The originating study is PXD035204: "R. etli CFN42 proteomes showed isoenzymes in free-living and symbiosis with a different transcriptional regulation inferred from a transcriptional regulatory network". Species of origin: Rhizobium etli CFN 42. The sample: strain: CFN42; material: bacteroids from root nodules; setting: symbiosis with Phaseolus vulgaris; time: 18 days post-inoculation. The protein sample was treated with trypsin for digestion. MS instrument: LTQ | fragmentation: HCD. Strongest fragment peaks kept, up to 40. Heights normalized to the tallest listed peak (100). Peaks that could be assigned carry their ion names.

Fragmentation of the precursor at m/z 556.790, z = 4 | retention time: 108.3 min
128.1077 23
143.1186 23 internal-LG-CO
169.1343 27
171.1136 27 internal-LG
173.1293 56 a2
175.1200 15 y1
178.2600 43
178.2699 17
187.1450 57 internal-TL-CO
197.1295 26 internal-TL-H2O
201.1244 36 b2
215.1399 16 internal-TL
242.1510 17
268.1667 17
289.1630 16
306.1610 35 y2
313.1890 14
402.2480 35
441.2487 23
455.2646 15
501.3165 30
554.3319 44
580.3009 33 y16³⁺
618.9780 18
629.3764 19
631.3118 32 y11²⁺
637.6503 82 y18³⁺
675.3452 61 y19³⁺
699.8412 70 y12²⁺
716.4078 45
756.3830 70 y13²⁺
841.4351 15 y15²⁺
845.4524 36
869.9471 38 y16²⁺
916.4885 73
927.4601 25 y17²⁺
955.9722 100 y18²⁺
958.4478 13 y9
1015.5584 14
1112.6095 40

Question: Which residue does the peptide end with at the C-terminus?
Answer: That is arginine (R).

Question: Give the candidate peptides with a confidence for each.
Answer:
* VTLGDGGIIHFRPSGNAPEMR (almost certain)

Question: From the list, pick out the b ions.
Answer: b2.

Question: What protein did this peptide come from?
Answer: Phosphomannomutase protein (noeK, Q2K579), residues 425 to 445.

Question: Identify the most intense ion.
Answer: Assignment for m/z 955.9722: y18²⁺, i.e. the last 18 residues (GDGGIIHFRPSGNAPEMR), charge 2+.

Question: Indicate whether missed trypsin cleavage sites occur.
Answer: Missed sites: 0.